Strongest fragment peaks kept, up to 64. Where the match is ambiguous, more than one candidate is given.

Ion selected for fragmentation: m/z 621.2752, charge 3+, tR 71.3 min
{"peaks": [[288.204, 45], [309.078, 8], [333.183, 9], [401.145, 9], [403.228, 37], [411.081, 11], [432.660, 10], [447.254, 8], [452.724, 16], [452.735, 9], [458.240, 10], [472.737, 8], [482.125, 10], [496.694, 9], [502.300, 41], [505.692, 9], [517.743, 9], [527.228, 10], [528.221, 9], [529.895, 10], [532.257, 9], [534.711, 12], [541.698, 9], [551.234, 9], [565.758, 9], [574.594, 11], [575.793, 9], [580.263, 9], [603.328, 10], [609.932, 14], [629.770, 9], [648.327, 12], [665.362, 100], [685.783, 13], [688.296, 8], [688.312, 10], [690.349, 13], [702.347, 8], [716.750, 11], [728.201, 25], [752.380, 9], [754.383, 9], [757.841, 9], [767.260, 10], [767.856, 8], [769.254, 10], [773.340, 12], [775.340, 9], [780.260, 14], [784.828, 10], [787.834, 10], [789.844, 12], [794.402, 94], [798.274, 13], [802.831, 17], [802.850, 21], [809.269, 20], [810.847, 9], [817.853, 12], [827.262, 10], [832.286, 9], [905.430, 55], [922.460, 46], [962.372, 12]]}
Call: VQSGSESVIQEYVDLR with an iron(III) ion in place of three protons (+52.911 Da); the site is not settled
Confidence: good, 90%
Precursor neutral mass: 1860.804 Da
Identified fragments: y2 at 288.204 | y5++ at 333.183 | y3 at 403.228 | y7-H2O++ at 452.735 | y4 at 502.300 | y5-NH3 at 648.327 | y5 at 665.362 | b7 at 728.201 | y6 at 794.402 | b8-H2O at 809.269 | y14++ at 817.853 | b8 at 827.262 | y7-NH3 at 905.430 | y7 at 922.460

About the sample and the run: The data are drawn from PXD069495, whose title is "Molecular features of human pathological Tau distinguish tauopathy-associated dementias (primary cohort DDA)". This sample is of Homo sapiens origin. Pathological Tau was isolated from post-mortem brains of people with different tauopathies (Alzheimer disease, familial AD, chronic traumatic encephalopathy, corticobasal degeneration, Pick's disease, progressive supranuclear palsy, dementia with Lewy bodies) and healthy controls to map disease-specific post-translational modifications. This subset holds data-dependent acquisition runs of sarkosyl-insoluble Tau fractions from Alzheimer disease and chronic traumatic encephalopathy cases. The sample: material: cerebral cortex; clinical group: Alzheimer disease; extract: sarkosyl-insoluble fraction. Proteins were cut into peptides with trypsin. Instrument = timsTOF Pro.